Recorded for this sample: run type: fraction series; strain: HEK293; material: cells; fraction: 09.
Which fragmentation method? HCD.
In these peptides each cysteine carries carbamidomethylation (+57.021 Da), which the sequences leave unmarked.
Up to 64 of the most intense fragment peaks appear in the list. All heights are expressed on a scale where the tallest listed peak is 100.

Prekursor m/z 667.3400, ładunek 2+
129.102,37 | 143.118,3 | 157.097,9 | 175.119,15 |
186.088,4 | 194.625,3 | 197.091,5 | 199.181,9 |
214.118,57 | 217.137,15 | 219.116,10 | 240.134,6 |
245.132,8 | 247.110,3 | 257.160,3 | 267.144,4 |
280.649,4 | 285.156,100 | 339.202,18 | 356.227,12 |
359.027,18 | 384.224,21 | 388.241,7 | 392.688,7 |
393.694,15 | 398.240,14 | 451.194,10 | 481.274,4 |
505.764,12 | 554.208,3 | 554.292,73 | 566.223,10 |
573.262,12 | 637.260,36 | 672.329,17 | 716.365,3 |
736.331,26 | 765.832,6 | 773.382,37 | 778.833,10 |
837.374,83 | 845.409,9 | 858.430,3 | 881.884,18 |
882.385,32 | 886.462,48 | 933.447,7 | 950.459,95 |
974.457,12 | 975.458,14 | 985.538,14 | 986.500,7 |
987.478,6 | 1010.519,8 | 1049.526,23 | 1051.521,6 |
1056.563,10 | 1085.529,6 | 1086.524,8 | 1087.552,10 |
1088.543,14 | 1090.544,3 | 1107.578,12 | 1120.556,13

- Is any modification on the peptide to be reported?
  Yes, the peptide bears oxidation on M10.

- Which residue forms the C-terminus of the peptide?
  Arginine, R.

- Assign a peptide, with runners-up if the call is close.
  VNAVLTVADM[Oxidation]ER, firm

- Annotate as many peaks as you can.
    175.12 y1
  186.09 int. NA
  197.09 b2-17
  214.12 b2
  257.16 a3
  267.14 b3-18
  285.16 b3
  356.23 a4
  384.22 b4
  398.24 int. NAVL
  451.19 y3
  566.22 y4
  573.26 y5-64
  637.26 y5
  672.33 y6-64
  736.33 y6
  773.38 y7-64
  837.37 y7
  886.46 y8-64
  950.46 y8
  1049.53 y9
  1056.56 y10-64
  1120.56 y10

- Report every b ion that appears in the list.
  b2, b3 and b4.

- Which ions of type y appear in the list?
  y1, y3, y4, y5, y6, y7, y8, y9 and y10.

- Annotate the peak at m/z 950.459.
  At m/z 950.459: y8, corresponding to the last 8 residues (LTVADMER), charge 1+.